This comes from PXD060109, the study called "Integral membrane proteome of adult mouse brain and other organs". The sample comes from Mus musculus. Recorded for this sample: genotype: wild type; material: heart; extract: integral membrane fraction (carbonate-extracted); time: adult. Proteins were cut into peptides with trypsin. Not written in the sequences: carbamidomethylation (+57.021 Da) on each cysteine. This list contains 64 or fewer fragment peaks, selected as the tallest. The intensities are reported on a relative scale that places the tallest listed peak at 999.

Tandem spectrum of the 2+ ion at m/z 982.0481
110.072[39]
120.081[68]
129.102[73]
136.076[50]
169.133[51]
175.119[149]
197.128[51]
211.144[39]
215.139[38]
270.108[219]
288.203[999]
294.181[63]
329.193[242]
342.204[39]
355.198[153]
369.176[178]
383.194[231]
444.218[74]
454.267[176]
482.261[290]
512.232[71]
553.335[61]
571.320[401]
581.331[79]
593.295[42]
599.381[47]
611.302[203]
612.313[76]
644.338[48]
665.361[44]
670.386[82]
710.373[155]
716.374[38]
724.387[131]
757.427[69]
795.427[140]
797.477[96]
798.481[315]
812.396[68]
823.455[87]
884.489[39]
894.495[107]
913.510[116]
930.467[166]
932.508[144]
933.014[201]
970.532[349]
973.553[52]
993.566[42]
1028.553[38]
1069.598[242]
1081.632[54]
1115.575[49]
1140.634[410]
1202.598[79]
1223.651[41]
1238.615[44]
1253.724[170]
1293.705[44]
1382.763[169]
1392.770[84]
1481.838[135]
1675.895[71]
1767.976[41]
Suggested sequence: VPGDIVEIAVGDKVPADIR 0.99
Mods: none
Molecular formula: C87H147N23O28
Calculated mass: 1962.0786 Da
Precursor error: +1.6 ppm
Explained intensity: 72%
Bond coverage: 15 of 18
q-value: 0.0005
Taxon: Mus musculus
Precursor neutral mass: 1962.082 Da
Order not fixed by the main ion series: G3-D4, P15-D17
Peak identities: 288.203: y2, 1140.634: y11, 571.320: y5, 970.532: y9, 798.481: y7, 482.261: b5, 1069.598: y10, 383.194: internal PGDI, 270.108: internal PGD, 611.302: internal PGDIVE, 933.014: y18^2+ isotope, 369.176: b4, 454.267: a5, 1253.724: y12, 1382.763: y13, 710.373: b7, 175.119: y1, 932.508: y18^2+, 1481.838: y14, 913.510: y8, 894.495: b9, 823.455: b8, 1392.770: b14, 670.386: y6, 581.331: b6, 1675.895: b17, 553.335: a6, 169.133: a2, 197.128: b2, 1293.705: b13, 993.566: b10, 342.204: internal IVE